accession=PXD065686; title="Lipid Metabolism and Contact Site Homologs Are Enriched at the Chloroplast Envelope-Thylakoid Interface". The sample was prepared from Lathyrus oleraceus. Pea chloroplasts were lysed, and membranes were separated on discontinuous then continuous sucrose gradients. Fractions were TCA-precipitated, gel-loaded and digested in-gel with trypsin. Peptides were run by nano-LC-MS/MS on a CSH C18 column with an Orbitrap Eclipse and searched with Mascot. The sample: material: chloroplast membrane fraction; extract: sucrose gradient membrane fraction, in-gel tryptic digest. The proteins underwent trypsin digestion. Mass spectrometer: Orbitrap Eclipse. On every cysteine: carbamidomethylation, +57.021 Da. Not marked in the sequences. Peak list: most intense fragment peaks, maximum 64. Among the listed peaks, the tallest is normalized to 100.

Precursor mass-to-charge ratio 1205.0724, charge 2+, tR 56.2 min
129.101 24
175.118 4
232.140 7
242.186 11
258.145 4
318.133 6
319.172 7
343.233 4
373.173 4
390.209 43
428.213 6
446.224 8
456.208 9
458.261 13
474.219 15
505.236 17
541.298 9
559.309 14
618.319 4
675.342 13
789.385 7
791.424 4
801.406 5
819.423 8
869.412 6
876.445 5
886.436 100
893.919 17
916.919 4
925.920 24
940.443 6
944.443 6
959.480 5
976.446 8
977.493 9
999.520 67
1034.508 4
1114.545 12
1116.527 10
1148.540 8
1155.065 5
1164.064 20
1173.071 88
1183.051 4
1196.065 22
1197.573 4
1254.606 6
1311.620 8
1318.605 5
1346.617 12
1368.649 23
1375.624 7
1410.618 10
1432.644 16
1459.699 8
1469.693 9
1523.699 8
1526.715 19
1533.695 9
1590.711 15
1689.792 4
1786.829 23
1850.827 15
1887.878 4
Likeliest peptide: IKTDTPYGTGGGM(+15.99)DLPNGLDASGR
ID confidence: 0.99
Intensity explained: 85%
Bonds covered: 20 of 23
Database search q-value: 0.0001
Protein match: Photosystem II 10 kDa polypeptide, chloroplastic (KIW84_010153, A0A9D5BDU1)
Species: Pisum sativum
Assigned peaks: y1+ 175.118; y2+ 232.140; b2+ 242.186; y3+ 319.172; b3+ 343.233; y4+ 390.209; internal KTDT 446.224; b4+ 458.261; y5+ 505.236; b5-H2O+ 541.298; b5+ 559.309; y6+ 618.319; y7+ 675.342; y8+ 789.385; a7+ 791.424; b7-H2O+ 801.406; b7+ 819.423; y9-NH3+ 869.412; b8+ 876.445; y9+ 886.436; y19-CH4SO++ 893.919; y19-H2O++ 916.919; y19++ 925.920; b19-NH3++ 944.443; b9-H2O+ 959.480; y20++ 976.446; b9+ 977.493; y10+ 999.520; b10+ 1034.508; y11+ 1114.545; precursor-CH4SO++ 1173.071; precursor-H2O++ 1196.065; y13-CH4SO+ 1254.606; y14-CH4SO+ 1311.620; y13+ 1318.605; b14-CH4SO+ 1346.617; y15-CH4SO+ 1368.649; y14+ 1375.624; b14+ 1410.618; y15+ 1432.644; b15-CH4SO+ 1459.699; y16-CH4SO+ 1469.693; b15+ 1523.699; y17-CH4SO+ 1526.715; y16+ 1533.695; y17+ 1590.711; y19-CH4SO+ 1786.829; y19+ 1850.827; b19-NH3+ 1887.878